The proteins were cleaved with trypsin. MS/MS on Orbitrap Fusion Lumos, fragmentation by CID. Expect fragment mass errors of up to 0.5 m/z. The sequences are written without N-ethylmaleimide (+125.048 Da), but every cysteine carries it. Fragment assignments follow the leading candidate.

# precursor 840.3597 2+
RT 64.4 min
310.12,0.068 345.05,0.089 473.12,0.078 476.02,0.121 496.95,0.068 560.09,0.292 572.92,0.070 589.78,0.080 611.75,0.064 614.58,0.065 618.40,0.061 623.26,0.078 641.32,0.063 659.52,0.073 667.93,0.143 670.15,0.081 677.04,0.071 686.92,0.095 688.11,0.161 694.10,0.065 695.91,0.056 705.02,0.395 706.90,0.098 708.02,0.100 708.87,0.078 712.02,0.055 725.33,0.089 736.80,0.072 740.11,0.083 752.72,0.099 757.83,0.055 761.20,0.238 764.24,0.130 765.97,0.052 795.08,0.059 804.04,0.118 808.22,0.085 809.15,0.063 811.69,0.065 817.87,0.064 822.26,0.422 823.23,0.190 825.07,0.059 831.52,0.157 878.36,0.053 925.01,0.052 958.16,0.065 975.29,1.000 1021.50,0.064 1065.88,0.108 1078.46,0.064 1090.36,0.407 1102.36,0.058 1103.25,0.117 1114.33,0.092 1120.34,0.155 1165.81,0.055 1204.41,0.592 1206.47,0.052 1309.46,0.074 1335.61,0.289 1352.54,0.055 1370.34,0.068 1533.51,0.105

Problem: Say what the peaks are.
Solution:
mz,ion
310.12,y_2
345.05,b_3
473.12,y_3
476.02,b_4
560.09,y_4
688.11,b_6-NH3
705.02,b_6
761.20,y_12++
764.24,y_6
831.52,precursor-H2O++
878.36,y_7
975.29,y_8
1090.36,y_9
1102.36,b_10-H2O
1103.25,b_10-NH3
1120.34,b_10
1204.41,y_10
1335.61,y_11
1352.54,b_12-H2O
1370.34,b_12
1533.51,b_13

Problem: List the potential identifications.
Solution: TGWMNDPNGFSYYK
Chance of being right: 0.99

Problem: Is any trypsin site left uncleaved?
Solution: There are none.

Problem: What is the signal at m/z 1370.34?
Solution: m/z 1370.34, ion b_12, the first 12 residues (TGWMNDPNGFSY), charge 1+.

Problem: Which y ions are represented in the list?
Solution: y2, y3, y4, y6, y7, y8, y9, y10, y11 and y12.

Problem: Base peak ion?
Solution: At m/z 975.29: y_8, corresponding to the last 8 residues (PNGFSYYK), charge 1+.